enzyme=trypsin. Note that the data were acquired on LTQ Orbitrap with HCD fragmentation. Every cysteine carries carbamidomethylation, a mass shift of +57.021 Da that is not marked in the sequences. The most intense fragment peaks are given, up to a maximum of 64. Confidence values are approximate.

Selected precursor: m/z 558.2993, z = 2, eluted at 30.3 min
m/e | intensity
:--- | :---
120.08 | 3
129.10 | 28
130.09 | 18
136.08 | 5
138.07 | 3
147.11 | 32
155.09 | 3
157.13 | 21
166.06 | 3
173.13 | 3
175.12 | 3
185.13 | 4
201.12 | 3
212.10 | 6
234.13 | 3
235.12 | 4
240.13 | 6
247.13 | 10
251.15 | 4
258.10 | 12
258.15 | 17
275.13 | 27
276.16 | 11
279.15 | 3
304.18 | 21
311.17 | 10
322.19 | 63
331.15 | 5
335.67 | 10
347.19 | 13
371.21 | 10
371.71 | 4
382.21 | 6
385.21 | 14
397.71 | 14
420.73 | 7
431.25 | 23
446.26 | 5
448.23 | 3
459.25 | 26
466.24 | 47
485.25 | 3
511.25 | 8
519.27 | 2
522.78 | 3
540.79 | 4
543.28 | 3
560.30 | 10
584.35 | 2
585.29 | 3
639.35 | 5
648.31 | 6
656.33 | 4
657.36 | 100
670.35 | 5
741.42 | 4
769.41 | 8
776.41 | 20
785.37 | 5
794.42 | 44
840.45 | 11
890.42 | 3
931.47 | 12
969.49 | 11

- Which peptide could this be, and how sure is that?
  AIHHPNVAEK
How sure: very high
Also possible: -

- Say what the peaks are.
  129.10 -> y1-H2O, 130.09 -> y1-NH3, 147.11 -> y1, 157.13 -> a2, 185.13 -> b2, 212.10 -> internal PN, 235.12 -> internal HP, 247.13 -> internal HH-CO, 251.15 -> internal IH, 258.15 -> y2-H2O, 275.13 -> internal HH, 276.16 -> y2, 304.18 -> b3-H2O, 311.17 -> internal PNV, 322.19 -> b3, 335.67 -> b6²⁺, 347.19 -> y3, 382.21 -> internal PNVA, 385.21 -> b7²⁺, 397.71 -> y7²⁺, 420.73 -> b8²⁺, 431.25 -> a4, 446.26 -> y4, 448.23 -> internal HPNV, 459.25 -> b4, 466.24 -> y8²⁺, 485.25 -> b9²⁺, 511.25 -> internal PNVAE, 522.78 -> y9²⁺, 543.28 -> y5-NH3, 560.30 -> y5, 639.35 -> y6-H2O, 657.36 -> y6, 670.35 -> b6, 741.42 -> a7, 769.41 -> b7, 776.41 -> y7-H2O, 794.42 -> y7, 840.45 -> b8, 931.47 -> y8, 969.49 -> b9

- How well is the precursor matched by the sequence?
  The expected m/z is 558.3014, making the error -3.8 ppm.

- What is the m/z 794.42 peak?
  m/z 794.42 represents y7, namely the last 7 residues (HPNVAEK), charge 1+.